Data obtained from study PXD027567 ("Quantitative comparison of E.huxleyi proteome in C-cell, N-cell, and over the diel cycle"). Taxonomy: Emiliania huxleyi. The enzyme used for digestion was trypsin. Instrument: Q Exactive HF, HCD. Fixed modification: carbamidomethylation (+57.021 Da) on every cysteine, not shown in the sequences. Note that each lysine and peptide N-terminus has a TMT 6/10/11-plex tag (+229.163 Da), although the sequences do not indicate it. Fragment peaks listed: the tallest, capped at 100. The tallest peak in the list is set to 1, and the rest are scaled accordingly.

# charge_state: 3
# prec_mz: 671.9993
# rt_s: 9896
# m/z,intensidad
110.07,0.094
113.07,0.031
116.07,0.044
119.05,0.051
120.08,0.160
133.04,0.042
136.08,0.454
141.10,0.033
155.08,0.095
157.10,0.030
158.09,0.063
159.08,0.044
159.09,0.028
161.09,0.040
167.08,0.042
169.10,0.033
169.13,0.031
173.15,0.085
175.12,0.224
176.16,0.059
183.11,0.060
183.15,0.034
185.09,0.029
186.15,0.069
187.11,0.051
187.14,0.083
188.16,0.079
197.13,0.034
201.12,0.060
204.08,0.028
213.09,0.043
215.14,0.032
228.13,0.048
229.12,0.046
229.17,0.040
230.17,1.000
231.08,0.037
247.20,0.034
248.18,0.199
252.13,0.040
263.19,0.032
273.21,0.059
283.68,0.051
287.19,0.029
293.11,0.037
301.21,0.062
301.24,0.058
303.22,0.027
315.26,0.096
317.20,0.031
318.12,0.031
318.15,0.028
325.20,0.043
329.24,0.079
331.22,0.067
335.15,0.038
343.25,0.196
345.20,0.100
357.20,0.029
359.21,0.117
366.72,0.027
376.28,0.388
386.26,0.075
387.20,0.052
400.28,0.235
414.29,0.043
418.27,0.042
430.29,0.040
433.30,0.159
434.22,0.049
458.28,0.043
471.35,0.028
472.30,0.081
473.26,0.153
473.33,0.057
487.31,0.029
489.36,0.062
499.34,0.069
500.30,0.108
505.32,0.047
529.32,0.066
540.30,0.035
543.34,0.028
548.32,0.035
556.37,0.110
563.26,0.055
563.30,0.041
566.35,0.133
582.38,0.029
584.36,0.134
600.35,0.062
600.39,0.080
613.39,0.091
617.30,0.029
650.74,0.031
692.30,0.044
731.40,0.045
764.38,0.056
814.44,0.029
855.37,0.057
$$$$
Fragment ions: y(1) +R 175.12, y(2) +C 335.15, y(3) +V 434.22, y(4) +E 563.26, y(5) +E 692.30, y(6) +Y 855.37, b(1) +L 343.25, b(2) +G 400.28, b(4) +PS 584.36, b(5) +M(ox) 731.40, y(1)-NH3 158.09, y(2)-NH3 318.12, b(4)-H2O 566.35, b(6)-H2O 814.44, a(1) 315.26, a(4) 556.37, imm(C(cam)) 133.04, imm(Y) 136.08, tag ion 230.17
Candidates, best first:
  LGPSM(ox)TIDVYEEVCR (0.99)
Chemical formula: C83[13C]4H141N20[15N]O29S2
Monoisotopic mass: 2012.9750 Da
Matched intensity: 38%
Bonds covered: 10 of 14
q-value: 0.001